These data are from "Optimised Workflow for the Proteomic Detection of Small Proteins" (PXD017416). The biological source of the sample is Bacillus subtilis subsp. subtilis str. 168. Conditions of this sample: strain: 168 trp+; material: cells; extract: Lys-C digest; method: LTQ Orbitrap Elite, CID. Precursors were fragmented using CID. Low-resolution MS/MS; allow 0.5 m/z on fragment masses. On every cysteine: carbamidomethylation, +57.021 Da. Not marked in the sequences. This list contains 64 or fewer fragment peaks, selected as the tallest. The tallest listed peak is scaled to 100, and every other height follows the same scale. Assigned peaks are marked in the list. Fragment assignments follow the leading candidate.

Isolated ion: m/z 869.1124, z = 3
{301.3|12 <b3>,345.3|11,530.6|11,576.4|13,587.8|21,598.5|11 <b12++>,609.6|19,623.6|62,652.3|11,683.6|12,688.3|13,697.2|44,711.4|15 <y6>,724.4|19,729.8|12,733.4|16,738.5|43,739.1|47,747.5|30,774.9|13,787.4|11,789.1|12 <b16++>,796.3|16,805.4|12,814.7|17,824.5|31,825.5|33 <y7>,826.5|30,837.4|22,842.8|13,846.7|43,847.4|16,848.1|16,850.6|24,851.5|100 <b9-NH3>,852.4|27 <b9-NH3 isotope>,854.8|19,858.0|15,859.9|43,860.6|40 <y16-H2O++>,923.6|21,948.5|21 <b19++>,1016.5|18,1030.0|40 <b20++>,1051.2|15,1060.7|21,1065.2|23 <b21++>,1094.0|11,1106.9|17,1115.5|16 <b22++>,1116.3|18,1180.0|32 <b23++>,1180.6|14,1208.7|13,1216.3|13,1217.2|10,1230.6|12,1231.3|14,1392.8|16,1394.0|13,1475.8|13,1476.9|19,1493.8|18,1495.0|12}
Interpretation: NGEVRAIGAGRNQPVGGFNYATQTK (90%)
PTMs: none
Elemental formula: C111H177N37O36
Calculated monoisotopic mass: 2604.3157 Da
Matched intensity: 27%
Bonds covered: 9 of 24
Organism: Bacillus subtilis
Residues whose order the peaks leave open: N1-E3, V4-N12, Q13-G16, G17-F18, T24-K25